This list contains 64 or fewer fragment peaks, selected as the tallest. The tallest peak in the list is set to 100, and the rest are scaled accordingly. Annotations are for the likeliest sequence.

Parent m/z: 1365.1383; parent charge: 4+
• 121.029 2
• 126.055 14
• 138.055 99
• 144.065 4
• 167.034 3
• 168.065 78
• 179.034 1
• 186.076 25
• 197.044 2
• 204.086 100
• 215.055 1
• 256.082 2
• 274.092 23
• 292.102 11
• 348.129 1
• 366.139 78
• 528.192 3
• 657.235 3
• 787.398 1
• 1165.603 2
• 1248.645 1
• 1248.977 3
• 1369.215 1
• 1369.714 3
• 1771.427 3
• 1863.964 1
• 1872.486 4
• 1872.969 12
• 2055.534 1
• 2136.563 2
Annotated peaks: none
Putative IDs: unknown

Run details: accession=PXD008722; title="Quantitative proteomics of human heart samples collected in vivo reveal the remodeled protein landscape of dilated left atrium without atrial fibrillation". organism=Homo sapiens. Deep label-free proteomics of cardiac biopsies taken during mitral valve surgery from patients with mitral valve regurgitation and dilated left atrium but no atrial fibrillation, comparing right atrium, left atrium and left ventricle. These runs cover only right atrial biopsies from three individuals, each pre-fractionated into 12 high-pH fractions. Sample details: material: right atrium biopsy; clinical group: mitral valve regurgitation; fraction: 4. Protein digestion was performed with trypsin. The instrument was Q Exactive, and the fragmentation method was HCD.